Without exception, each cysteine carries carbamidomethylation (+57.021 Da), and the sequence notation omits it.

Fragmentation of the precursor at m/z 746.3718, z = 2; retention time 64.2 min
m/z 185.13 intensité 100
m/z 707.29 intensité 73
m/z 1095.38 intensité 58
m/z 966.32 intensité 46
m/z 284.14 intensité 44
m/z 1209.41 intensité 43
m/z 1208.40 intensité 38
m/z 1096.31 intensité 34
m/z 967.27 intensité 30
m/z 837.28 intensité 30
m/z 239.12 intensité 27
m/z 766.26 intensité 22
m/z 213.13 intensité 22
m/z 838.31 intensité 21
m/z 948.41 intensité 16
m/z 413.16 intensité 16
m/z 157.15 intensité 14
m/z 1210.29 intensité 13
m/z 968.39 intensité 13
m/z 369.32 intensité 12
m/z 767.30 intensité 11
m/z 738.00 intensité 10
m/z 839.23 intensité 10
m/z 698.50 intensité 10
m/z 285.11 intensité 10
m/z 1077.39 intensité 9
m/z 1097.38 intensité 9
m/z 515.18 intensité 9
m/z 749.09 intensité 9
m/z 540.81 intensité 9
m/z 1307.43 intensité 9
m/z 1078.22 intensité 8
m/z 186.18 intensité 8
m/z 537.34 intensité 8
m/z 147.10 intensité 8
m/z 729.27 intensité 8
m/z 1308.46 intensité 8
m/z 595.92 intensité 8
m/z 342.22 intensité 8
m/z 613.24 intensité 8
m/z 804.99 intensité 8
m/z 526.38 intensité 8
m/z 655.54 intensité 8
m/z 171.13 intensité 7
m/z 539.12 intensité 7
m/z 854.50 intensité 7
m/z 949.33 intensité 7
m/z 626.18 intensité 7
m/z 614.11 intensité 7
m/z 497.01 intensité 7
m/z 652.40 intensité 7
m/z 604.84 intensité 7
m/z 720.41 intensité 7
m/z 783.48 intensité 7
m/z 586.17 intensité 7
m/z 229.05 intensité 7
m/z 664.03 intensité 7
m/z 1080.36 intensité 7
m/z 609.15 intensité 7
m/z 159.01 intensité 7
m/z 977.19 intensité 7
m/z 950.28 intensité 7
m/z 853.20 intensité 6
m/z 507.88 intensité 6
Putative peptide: IAVLEEANDENFK
Conf.: 0.99
Runners-up: nothing close
Share of listed intensity explained: 51%; Bond coverage: 9 of 12; Organism: Filifactor alocis; Observed mass: 1490.729 Da; Order taken from the database: I1-A2, E10-F12
Fragment assignments: 147.10 is y1 | 157.15 is a2 | 185.13 is b2 | 284.14 is b3 | 526.38 is b5 | 537.34 is y4 | 539.12 is y9-H2O^2 | 595.92 is y10-H2O^2 | 604.84 is y10^2 | 652.40 is y5 | 766.26 is y6 | 767.30 is y6 M+1 | 837.28 is y7 | 948.41 is y8-H2O | 966.32 is y8 | 967.27 is y8 M+1 | 1077.39 is y9-H2O | 1095.38 is y9 | 1096.31 is y9 M+1 | 1208.40 is y10 | 1307.43 is y11 | 1308.46 is y11 M+1

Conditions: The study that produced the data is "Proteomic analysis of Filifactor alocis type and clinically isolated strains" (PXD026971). The sample under study is from Filifactor alocis. Experimental condition: material: cells; medium: fastidious anaerobe agar; time: 3 days; extract: tryptic digest (PreOmics iST). Digestion: trypsin. Precursors were fragmented using HCD; instrument: Orbitrap Fusion. Fragment m/z values are accurate only to about 0.5.